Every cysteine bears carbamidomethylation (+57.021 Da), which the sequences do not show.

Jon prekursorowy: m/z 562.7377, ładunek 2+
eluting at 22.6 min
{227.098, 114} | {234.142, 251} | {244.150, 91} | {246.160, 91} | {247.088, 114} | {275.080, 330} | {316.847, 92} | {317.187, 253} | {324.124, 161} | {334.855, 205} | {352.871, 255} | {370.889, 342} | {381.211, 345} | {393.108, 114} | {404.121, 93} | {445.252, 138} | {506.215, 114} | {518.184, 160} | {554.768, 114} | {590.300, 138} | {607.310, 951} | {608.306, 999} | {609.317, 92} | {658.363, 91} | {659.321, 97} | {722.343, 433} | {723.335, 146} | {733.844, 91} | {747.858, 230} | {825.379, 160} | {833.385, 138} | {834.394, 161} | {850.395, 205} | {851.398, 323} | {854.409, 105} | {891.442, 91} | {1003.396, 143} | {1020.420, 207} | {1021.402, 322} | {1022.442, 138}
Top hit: NCQDPEFSK (firm)
Mods: only the fixed ones
Precursor error: +0.4 ppm
Share of listed intensity explained: 32%
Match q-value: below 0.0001
Assignments:
* 607.310 = y5
* 722.343 = y6
* 381.211 = y3
* 275.080 = b2
* 234.142 = y2
* 850.395 = y7
* 247.088 = a2
* 404.121 = CQD internal

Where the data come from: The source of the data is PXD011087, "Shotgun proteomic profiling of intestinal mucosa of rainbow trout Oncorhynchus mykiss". The biological source of the sample is Oncorhynchus mykiss. Recorded for this sample: material: posterior intestinal mucosa; treatment: mock exposure (sterile tryptic soya broth); time: 3 days post exposure; extract: FASP tryptic digest. Proteins were cut into peptides with trypsin. MS instrument: TripleTOF 5600.